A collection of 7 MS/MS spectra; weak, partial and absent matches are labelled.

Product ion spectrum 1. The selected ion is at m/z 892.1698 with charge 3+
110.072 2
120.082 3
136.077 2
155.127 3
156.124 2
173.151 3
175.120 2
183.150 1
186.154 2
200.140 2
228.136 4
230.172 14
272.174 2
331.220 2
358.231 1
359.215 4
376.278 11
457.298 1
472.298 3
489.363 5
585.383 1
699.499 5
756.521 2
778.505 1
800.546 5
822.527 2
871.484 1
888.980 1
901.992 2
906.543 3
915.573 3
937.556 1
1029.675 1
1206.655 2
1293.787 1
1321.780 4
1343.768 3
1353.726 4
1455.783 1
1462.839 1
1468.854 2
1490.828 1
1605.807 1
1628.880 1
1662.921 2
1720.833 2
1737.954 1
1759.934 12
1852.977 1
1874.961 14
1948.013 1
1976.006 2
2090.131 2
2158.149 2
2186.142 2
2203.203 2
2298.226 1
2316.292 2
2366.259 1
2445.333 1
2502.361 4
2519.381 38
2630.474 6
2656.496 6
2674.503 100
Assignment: [TMT6plex]-ELLSK[TMT6plex]YEFPGDDTPIIK[TMT6plex] + a sodium ion in place of a proton (+21.982 Da) (site open) (fairly confident)
Protein's organism: Cupriavidus necator
Peak labels:
* 120.082 = immonium F
* 136.077 = immonium Y
* 230.172 = intact tag
* 331.220 = a(1)
* 359.215 = b(1)
* 376.278 = y(1)
* 472.298 = b(2)
* 489.363 = y(2)
* 585.383 = b(3)
* 699.499 = y(4)
* 800.546 = y(5)
* 937.556 = y(6)
* 1029.675 = b(5)
* 1206.655 = y(9)
* 1293.787 = a(7)
* 1321.780 = b(7)
* 1353.726 = y(10)
* 1468.854 = b(8)
* 1737.954 = b(11)
* 1874.961 = b(12)
* 1948.013 = a(13)
* 1976.006 = b(13)
* 2090.131 = y(14)
* 2158.149 = a(15)
* 2186.142 = b(15)
* 2203.203 = y(15)
* 2316.292 = y(16)
* 2674.503 = precursor

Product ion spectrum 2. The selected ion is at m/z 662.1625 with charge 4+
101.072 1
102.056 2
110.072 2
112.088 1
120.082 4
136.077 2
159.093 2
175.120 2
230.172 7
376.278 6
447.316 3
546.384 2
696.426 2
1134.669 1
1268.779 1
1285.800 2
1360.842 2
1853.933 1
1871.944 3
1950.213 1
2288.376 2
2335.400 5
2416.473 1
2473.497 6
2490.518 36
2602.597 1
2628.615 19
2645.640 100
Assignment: unknown

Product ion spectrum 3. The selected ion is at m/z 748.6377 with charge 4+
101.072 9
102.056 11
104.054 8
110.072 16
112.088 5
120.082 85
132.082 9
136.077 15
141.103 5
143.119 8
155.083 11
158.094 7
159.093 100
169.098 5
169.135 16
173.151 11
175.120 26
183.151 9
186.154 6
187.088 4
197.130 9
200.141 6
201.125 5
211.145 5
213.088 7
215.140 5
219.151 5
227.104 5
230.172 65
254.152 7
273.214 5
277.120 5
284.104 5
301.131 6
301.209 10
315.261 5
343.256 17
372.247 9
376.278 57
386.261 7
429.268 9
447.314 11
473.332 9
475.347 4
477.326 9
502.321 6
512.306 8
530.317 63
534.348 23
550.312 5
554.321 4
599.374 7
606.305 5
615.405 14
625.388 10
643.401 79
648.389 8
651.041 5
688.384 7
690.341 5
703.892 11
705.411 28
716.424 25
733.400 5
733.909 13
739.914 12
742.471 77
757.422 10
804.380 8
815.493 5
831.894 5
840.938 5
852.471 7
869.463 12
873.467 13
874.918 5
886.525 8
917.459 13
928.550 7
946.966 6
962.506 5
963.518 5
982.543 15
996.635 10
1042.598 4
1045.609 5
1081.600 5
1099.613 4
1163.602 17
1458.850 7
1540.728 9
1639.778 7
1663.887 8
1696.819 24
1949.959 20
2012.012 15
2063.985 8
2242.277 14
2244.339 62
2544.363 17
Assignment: [TMT6plex]-AAGTIVWNGPVGVFEFDQFGNGTK[TMT6plex] + a sodium ion in place of a proton (+21.982 Da) (site open) (fairly confident)
Protein's organism: Cupriavidus necator
Peak labels:
* 101.072 = immonium Q
* 120.082 = immonium F
* 155.083 = int. GP
* 159.093 = immonium W
* 169.135 = int. PV-CO
* 197.130 = int. PV
* 215.140 = int. TI
* 230.172 = intact tag
* 254.152 = int. GPV
* 273.214 = a(1)
* 301.131 = int. WN
* 301.209 = b(1)
* 372.247 = b(2)
* 376.278 = y(1)
* 429.268 = b(3)
* 477.326 = y(2)
* 502.321 = a(4)
* 512.306 = b(4)-H2O
* 530.317 = b(4)
* 534.348 = y(3)
* 615.405 = a(5)
* 625.388 = b(5)-H2O
* 643.401 = b(5)
* 648.389 = y(4)
* 688.384 = y(5)-NH3
* 705.411 = y(5)
* 742.471 = b(6)
* 852.471 = y(6)
* 928.550 = b(7)
* 946.966 = y(15)(2+)
* 963.518 = y(7)-NH3
* 1042.598 = b(8)
* 1081.600 = b(9)-H2O
* 1099.613 = b(9)
* 1540.728 = y(11)
* 1639.778 = y(12)
* 1696.819 = y(13)
* 1949.959 = y(16)
* 2012.012 = b(17)
* 2063.985 = y(17)

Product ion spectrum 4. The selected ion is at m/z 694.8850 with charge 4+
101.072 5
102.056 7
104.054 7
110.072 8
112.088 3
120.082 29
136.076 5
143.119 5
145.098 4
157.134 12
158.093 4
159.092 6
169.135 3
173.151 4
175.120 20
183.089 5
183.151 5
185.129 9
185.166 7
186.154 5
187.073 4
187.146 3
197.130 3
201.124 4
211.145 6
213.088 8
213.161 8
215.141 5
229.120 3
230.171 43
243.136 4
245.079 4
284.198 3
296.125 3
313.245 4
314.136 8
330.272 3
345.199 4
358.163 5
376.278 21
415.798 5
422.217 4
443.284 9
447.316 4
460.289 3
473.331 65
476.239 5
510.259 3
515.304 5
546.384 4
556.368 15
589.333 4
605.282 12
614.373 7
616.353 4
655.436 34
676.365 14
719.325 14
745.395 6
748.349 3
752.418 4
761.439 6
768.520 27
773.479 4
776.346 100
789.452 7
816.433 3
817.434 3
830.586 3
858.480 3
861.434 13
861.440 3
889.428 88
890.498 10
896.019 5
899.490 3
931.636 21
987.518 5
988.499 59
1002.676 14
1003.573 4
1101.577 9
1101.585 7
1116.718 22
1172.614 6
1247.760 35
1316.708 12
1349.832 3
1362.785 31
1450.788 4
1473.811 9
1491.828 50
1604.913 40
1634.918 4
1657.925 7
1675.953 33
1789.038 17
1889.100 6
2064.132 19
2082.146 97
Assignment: [TMT6plex]-DMQ[Deamidated]NGIVLAIEDMNATK[TMT6plex]PK[TMT6plex] (fairly confident); else [TMT6plex]-DMQN[Deamidated]GIVLAIEDMNATK[TMT6plex]PK[TMT6plex] (doubtful)
Explained intensity: 62%
Protein's organism: Cupriavidus necator
Stretches of unproven order: none
Peak labels for the first candidate:
* 102.056 = immonium E
* 104.054 = immonium M
* 157.134 = int. LA-CO
* 185.129 = int. LA
* 185.166 = int. IV-CO
* 213.161 = int. IV
* 215.141 = int. IE-CO
* 230.171 = intact tag
* 243.136 = int. IE
* 245.079 = int. ED
* 284.198 = int. VLA
* 345.199 = b(1)
* 358.163 = int. IED
* 376.278 = y(1)
* 415.798 = y(3)(2+)
* 473.331 = y(2)
* 476.239 = b(2)
* 556.368 = int. TK[TMT6plex]P
* 605.282 = b(3)
* 719.325 = b(4)
* 748.349 = a(5)
* 776.346 = b(5)
* 830.586 = y(3)
* 861.434 = a(6)
* 889.428 = b(6)
* 931.636 = y(4)
* 988.499 = b(7)
* 1002.676 = y(5)
* 1101.585 = b(8)
* 1116.718 = y(6)
* 1172.614 = b(9)
* 1247.760 = y(7)
* 1362.785 = y(8)
* 1473.811 = y(9)-H2O
* 1491.828 = y(9)
* 1604.913 = y(10)
* 1657.925 = y(11)-H2O
* 1675.953 = y(11)
* 1789.038 = y(12)

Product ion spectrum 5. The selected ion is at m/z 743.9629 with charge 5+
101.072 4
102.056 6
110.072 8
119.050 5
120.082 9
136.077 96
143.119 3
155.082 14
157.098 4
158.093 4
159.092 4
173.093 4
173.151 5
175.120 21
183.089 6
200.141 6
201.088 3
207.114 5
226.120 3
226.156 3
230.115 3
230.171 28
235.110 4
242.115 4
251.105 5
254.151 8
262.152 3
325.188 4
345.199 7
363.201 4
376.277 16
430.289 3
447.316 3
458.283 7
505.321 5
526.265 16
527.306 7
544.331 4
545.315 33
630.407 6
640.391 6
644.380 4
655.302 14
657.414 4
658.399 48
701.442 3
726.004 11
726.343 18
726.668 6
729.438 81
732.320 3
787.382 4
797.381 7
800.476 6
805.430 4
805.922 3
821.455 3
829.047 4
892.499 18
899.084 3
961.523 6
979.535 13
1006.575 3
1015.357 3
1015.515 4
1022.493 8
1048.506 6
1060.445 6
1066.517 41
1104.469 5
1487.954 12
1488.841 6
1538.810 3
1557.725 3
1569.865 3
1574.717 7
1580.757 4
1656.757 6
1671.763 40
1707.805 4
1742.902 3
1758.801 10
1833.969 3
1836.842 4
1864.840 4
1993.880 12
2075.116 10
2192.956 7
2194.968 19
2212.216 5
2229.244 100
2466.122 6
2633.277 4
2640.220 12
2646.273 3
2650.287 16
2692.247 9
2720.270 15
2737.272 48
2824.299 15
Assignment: [TMT6plex]-DLSLAYSPGVAYAC[Carbamidomethyl]EEIAK[TMT6plex]DPATAAEYTSR plus a calcium ion in place of two protons (+37.947 Da), site not determined (fairly confident)
Protein's organism: Cupriavidus necator
Peak labels:
* 102.056 = immonium E
* 136.077 = immonium Y
* 155.082 = int. PG
* 157.098 = int. GV
* 158.093 = y(1)-NH3
* 173.093 = int. AT
* 175.120 = y(1)
* 201.088 = int. AE
* 207.114 = int. AY-CO
* 230.171 = intact tag
* 235.110 = int. AY
* 242.115 = int. SPG
* 251.105 = int. YS
* 254.151 = int. PGV
* 262.152 = y(2)
* 325.188 = int. PGVA
* 345.199 = b(1)
* 363.201 = y(3)
* 430.289 = a(2)
* 458.283 = b(2)
* 526.265 = y(4)
* 527.306 = b(3)-H2O
* 544.331 = int. AK[TMT6plex]D
* 545.315 = b(3)
* 630.407 = a(4)
* 640.391 = b(4)-H2O
* 655.302 = y(5)
* 657.414 = int. IAK[TMT6plex]D
* 658.399 = b(4)
* 701.442 = a(5)
* 726.343 = y(6)
* 729.438 = b(5)
* 797.381 = y(7)
* 805.430 = y(13)(2+)
* 892.499 = b(6)
* 961.523 = b(7)-H2O
* 979.535 = b(7)
* 1048.506 = y(10)-H2O
* 1066.517 = y(10)
* 1538.810 = y(12)
* 1833.969 = y(15)-H2O
* 1836.842 = a(15)
* 1864.840 = b(15)
* 1993.880 = b(16)
* 2466.122 = y(20)-H2O
* 2633.277 = b(20)-NH3
* 2640.220 = y(22)
* 2650.287 = b(20)
* 2720.270 = y(23)-NH3
* 2737.272 = y(23)
* 2824.299 = y(24)

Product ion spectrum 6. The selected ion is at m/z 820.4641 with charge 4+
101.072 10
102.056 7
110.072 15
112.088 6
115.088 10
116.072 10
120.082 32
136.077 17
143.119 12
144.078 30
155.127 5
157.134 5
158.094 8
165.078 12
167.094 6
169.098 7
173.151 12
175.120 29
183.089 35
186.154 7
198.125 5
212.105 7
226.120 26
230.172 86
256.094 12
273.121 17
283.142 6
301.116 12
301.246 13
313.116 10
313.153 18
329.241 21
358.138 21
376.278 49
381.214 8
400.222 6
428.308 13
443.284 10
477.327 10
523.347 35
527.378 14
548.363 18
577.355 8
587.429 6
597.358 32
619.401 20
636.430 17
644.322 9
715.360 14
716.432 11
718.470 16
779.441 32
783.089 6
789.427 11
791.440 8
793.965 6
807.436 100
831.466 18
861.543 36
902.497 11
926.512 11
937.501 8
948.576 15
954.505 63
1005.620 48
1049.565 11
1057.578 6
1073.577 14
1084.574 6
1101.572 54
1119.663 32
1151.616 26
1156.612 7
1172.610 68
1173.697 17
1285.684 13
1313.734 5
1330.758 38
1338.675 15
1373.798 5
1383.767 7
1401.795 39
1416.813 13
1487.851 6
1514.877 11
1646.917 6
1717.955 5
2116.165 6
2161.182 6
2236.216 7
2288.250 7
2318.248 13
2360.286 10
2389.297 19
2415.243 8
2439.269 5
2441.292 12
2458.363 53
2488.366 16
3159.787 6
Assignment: no reliable match

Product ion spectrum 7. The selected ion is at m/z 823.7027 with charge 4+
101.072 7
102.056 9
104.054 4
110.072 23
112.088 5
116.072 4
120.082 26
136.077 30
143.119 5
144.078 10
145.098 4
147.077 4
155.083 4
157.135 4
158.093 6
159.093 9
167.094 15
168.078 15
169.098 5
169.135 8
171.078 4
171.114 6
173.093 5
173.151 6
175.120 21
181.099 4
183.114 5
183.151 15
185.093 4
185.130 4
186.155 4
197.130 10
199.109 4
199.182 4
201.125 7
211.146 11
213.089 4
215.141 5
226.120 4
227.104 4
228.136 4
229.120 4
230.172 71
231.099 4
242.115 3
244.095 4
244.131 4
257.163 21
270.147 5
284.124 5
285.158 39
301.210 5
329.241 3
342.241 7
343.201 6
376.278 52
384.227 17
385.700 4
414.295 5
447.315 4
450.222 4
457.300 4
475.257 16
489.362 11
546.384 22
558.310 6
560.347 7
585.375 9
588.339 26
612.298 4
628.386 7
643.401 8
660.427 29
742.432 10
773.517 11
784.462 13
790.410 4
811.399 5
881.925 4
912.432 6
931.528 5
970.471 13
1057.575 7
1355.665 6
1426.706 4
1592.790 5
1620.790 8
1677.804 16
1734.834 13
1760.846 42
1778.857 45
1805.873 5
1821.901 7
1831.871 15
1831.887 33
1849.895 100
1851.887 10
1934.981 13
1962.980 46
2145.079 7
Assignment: [TMT6plex]-MNIPVFH[Carbamidomethyl]DDQHGTAIISTAALLNGLK[TMT6plex] (tentative); else [TMT6plex]-MNIPVFHDDQH[Carbamidomethyl]GTAIISTAALLNGLK[TMT6plex] (doubtful)
Peak labels for the first candidate:
* 101.072 = immonium Q
* 104.054 = immonium M
* 110.072 = immonium H
* 120.082 = immonium F
* 143.119 = int. GL-CO
* 145.098 = int. TA-CO
* 155.083 = int. TA-H2O
* 157.135 = int. AI-CO
* 169.135 = int. PV-CO
* 171.114 = int. GL
* 173.093 = int. TA
* 183.114 = int. IS-H2O
* 183.151 = int. IP-CO
* 185.130 = int. AI
* 197.130 = int. PV
* 201.125 = int. IS
* 211.146 = int. IP
* 226.120 = int. TAA-H2O
* 228.136 = int. NI
* 230.172 = intact tag
* 244.095 = int. DQ
* 244.131 = int. TAA
* 285.158 = int. LNG
* 343.201 = int. GTAI
* 376.278 = y(1)
* 475.257 = b(2)
* 489.362 = y(2)
* 546.384 = y(3)
* 560.347 = a(3)
* 588.339 = b(3)
* 643.401 = y(4)-NH3
* 660.427 = y(4)
* 773.517 = y(5)
* 784.462 = b(5)
* 931.528 = b(6)
* 1355.665 = b(9)
* 1592.790 = a(11)
* 1620.790 = b(11)
* 1677.804 = b(12)
* 1760.846 = b(13)-H2O
* 1778.857 = b(13)
* 1821.901 = a(14)
* 1831.871 = b(14)-H2O
* 1849.895 = b(14)
* 1934.981 = a(15)
* 1962.980 = b(15)
* 2145.079 = b(17)-H2O

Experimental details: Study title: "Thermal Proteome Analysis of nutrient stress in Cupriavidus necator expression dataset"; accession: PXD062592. Organism(s): Cupriavidus necator H16. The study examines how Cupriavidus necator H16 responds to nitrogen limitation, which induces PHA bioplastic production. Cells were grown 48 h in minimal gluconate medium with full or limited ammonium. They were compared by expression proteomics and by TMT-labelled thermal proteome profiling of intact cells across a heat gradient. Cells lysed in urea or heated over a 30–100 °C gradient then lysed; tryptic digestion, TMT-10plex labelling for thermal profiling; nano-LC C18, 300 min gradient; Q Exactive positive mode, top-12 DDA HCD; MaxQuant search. enzyme=trypsin. MS/MS acquired on Q Exactive. Processing: isotope clusters collapsed and converted to charge 1; other peaks left as measured.